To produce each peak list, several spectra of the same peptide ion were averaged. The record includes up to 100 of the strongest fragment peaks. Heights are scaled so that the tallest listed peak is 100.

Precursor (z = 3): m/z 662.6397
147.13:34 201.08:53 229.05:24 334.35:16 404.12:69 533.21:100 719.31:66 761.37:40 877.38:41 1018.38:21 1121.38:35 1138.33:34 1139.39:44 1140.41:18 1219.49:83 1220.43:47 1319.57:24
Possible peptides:
  TNEDAHVVEDDVEETKR, probability 90%
Modified residues: none
Formula: C80H128N24O35
Calculated monoisotopic mass: 1984.8974 Da
Matched intensity: 47%
Marked peaks: 404.12 -> y3; 533.21 -> y4; 761.37 -> y6; 1219.49 -> y10; 334.35 -> b6 2+; 1220.43 -> y10 13C

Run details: Sample from Zea mays. The data were collected using HCD fragmentation. Fragments were measured at unit resolution, so match them within 0.5 m/z.